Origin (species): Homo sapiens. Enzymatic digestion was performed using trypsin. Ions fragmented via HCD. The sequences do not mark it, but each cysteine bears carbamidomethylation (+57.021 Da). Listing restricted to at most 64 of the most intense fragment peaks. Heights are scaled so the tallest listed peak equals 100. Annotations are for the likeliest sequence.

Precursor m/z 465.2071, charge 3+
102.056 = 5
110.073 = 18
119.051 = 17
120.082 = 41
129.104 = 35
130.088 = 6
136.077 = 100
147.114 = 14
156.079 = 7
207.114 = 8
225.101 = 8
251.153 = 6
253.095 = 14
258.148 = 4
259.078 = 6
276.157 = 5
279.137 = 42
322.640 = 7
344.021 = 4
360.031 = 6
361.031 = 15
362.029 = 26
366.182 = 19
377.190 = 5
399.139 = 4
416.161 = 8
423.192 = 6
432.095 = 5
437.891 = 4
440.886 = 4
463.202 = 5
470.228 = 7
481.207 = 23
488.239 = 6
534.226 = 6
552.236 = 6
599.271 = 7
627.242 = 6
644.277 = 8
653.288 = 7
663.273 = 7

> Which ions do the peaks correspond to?
y1 at 147.114; y2 at 276.157; y3 at 423.192; y4 at 552.236; y5 at 653.288; b3 at 416.161; b5 at 644.277; b5²⁺ at 322.640; y1-H2O at 129.104; y1-NH3 at 130.088; y2-H2O at 258.148; y4-CH4SO at 488.239; y4-H2O at 534.226; internal DH-CO at 225.101; internal HL at 251.153; internal DH at 253.095; internal DHL at 366.182; internal DHLD at 481.207; imm E at 102.056; imm H at 110.073; imm Y at 136.077

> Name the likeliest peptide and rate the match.
YDHLDPTEM[Oxidation]EK
Certainty: 99%

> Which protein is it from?
Heat shock 70 kDa protein 4L (HSPA4L, O95757), residues 726 to 736.

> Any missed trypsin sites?
None were missed.

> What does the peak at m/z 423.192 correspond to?
m/z 423.192 is y3: the last 3 residues (MEK), charge 1+.